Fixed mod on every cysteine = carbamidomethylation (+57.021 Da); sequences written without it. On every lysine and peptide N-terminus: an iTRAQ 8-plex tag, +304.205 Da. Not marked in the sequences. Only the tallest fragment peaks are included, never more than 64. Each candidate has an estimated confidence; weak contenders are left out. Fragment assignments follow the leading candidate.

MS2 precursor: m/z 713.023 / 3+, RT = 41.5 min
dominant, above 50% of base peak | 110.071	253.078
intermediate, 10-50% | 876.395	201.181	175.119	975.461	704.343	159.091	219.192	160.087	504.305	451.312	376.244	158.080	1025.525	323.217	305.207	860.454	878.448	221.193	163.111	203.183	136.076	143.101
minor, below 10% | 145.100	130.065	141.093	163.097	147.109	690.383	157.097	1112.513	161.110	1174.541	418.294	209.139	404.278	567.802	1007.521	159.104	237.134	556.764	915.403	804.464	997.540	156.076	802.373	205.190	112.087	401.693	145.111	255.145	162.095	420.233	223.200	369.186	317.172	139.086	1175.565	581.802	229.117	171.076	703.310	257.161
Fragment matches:
- 175.119: y1
- 704.343: y7
- 876.395: y9
- 975.461: y10
- 1112.513: y11
- 556.764: y11++
- 376.244: b1
- 504.305: b2
- 690.383: b3
- 878.448: b5
- 1025.525: b6
- 581.802: b7++
- 255.145: y2-NH3
- 369.186: y4-NH3
- 860.454: b5-H2O
- 1007.521: b6-H2O
- 997.540: a6
- 157.097: int VG
- 209.139: int HV-CO
- 237.134: int HV
- 110.071: immonium H
- 112.087: immonium R-NH3
- 159.091: immonium W
ID: AQWSTFHVGDGNFGGPR
Assignment confidence: very strong
Mods: only the fixed ones; Chemical formula: C89[13C]7H137N28[15N]O27; Explained intensity: 49%; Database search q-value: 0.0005

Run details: Species of origin: Penaeus vannamei. Experimental condition: material: hepatopancreas; treatment: white spot syndrome virus infection; time: 12 h post infection. Proteins were proteolysed with trypsin. Mass spectrometer: Q Exactive HF.